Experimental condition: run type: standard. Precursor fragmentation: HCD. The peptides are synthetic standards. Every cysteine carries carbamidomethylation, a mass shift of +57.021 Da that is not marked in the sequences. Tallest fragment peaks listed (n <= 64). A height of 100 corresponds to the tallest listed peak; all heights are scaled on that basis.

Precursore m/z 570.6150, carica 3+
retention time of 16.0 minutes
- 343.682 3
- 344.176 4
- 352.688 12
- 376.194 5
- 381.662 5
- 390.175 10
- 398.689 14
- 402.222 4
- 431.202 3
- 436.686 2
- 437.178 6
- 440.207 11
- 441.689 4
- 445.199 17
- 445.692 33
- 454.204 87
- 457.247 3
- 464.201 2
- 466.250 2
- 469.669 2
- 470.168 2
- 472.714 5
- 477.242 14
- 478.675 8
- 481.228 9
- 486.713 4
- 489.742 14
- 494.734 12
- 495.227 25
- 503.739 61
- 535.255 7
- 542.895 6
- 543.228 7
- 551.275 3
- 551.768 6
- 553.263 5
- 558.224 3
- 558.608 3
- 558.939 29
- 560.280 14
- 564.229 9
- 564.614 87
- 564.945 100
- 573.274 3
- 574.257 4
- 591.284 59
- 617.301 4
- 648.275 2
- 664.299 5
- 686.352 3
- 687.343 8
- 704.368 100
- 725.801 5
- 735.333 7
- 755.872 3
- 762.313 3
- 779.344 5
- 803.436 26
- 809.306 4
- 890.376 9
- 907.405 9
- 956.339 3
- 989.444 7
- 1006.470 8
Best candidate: QAAHEQNQVLNTNSR
Conf.: near certain
Molecular formula: C68H112N26O26
Bonds covered: 7 of 14
Precursor neutral mass: 1708.823 Da
Order not shown by the fragments: Q1-A2, A3-N7, N13-R15
Annotation: 343.682 (y6-H2O(2+)); 344.176 (y6-NH3(2+)); 352.688 (y6(2+)); 376.194 (y3); 381.662 (b7-NH3(2+)); 390.175 (b7(2+)); 402.222 (y7(2+)); 445.199 (b8-H2O(2+)); 445.692 (b8-NH3(2+)); 454.204 (b8(2+)); 457.247 (y8-H2O(2+)); 466.250 (y8(2+)); 477.242 (y4); 494.734 (b9-H2O(2+)); 495.227 (b9-NH3(2+)); 503.739 (b9(2+)); 551.275 (b10-H2O(2+)); 551.768 (b10-NH3(2+)); 560.280 (b10(2+)); 564.614 (parent-H2O(3+)); 564.945 (parent-NH3(3+)); 573.274 (y5-H2O); 574.257 (y5-NH3); 591.284 (y5); 617.301 (b11(2+)); 648.275 (b6-NH3); 686.352 (y6-H2O); 687.343 (y6-NH3); 704.368 (y6); 755.872 (y13(2+)); 762.313 (b7-NH3); 779.344 (b7); 803.436 (y7); 890.376 (b8-NH3); 907.405 (b8); 989.444 (b9-NH3); 1006.470 (b9)